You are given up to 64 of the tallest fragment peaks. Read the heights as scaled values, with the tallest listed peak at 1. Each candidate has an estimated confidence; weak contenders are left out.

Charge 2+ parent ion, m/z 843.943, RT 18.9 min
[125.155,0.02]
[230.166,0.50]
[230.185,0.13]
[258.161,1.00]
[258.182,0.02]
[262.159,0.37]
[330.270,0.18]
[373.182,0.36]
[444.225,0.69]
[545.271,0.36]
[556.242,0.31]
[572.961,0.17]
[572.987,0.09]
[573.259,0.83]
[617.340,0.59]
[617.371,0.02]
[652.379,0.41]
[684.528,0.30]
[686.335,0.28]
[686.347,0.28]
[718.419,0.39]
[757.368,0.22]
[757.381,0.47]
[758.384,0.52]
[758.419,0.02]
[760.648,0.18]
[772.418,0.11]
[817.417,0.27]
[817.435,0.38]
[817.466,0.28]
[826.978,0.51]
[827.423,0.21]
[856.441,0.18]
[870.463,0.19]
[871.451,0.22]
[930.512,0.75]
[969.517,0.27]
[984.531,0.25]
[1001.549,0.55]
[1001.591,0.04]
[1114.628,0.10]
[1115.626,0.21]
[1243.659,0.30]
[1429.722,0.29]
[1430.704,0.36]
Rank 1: (+57.02)-SLADELALVDVLEDK
Confidence: toss-up, 50%
Not ruled out: SLAD(+57.02)ELALVDVLEDK [long shot, 10%]
The fragments leave the site open.
Precursor neutral mass: 1685.871 Da
Annotated peaks for the first candidate:
[125.155,0.02] <?>
[230.166,0.50] <?>
[230.185,0.13] <?>
[258.161,1.00] <?>
[258.182,0.02] <?>
[262.159,0.37] <?>
[330.270,0.18] <?>
[373.182,0.36] <?>
[444.225,0.69] <?>
[545.271,0.36] <?>
[556.242,0.31] <?>
[572.961,0.17] <?>
[572.987,0.09] <?>
[573.259,0.83] <b5>
[617.340,0.59] <?>
[617.371,0.02] <?>
[652.379,0.41] <?>
[684.528,0.30] <?>
[686.335,0.28] <b6>
[686.347,0.28] <?>
[718.419,0.39] <?>
[757.368,0.22] <b7>
[757.381,0.47] <?>
[758.384,0.52] <?>
[758.419,0.02] <?>
[760.648,0.18] <?>
[772.418,0.11] <?>
[817.417,0.27] <?>
[817.435,0.38] <y7>
[817.466,0.28] <?>
[826.978,0.51] <?>
[827.423,0.21] <?>
[856.441,0.18] <?>
[870.463,0.19] <b8>
[871.451,0.22] <?>
[930.512,0.75] <y8>
[969.517,0.27] <b9>
[984.531,0.25] <y9-NH3>
[1001.549,0.55] <y9>
[1001.591,0.04] <?>
[1114.628,0.10] <y10>
[1115.626,0.21] <?>
[1243.659,0.30] <y11>
[1429.722,0.29] <y13>
[1430.704,0.36] <?>

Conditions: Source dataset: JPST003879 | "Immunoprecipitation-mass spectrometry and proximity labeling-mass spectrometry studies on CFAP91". Biological source: Mus musculus. The study asks which proteins interact with or lie close to the radial spoke 3 protein CFAP91 in mouse testis and sperm. Testis lysates from wild-type mice and from Cfap91 knockout mice rescued with a CFAP91-BioID2-3xFLAG transgene were immunoprecipitated with anti-FLAG. Sperm from the same genotypes were biotin-labelled and streptavidin pull-downs were analysed by LC-MS/MS. Anti-FLAG immunoprecipitation of testis lysates, or biotin proximity labelling (250 µM biotin, 16 h) of cauda epididymal sperm followed by streptavidin pull-down; nanoLC C18 reversed-phase coupled to a timsTOF Pro, Mascot/SwissProt search, Scaffold quantification. Experimental condition: method: nanoLC-MS/MS, timsTOF Pro. Enzymatic digestion was performed using trypsin.